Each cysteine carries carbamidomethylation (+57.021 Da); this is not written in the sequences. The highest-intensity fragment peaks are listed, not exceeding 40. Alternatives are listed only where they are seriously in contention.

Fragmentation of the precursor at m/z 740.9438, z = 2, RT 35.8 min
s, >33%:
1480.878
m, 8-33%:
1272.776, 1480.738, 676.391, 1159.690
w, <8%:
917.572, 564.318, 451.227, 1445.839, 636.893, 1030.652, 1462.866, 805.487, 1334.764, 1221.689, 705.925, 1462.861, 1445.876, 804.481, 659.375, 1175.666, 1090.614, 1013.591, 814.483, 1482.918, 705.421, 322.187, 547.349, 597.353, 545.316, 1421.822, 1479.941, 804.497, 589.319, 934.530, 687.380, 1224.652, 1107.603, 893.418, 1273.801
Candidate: AHLEIIKESSLLK
Confidence: confident, 99%
Alternatives: none found
Mods: none; Chemical formula: C67H117N17O20; Theoretical neutral mass: 1479.8661 Da; Backbone bonds with an ion: 10 of 12; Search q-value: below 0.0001; From protein: GMP synthase [glutamine-hydrolyzing] (guaA, A0A3M7LCH9); Position in protein: 106-118; Protein's organism: Chryseobacterium nematophagum; Observed mass: 1479.873 Da
Ions assigned: 547.35 (y5), 676.39 (y6), 804.48 (y7), 917.57 (y8), 1030.65 (y9), 1159.69 (y10), 1272.78 (y11), 636.89 (y11^2), 705.42 (y12^2), 322.19 (b3), 451.23 (b4), 564.32 (b5), 805.49 (b7), 934.53 (b8), 1221.69 (b11), 1334.76 (b12), 659.38 (b6-H2O), 1480.88 (precursor), 705.93 (y12^2+i)

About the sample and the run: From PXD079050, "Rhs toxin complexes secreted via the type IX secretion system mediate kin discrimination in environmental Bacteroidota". Sample from Chryseobacterium nematophagum. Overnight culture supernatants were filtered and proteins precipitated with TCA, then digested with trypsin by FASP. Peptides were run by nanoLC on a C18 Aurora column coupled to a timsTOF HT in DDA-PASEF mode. Recorded for this sample: material: culture supernatant (secreted proteins); time: overnight culture; extract: TCA precipitation. Digestion was done with trypsin. Spectra were acquired on timsTOF HT.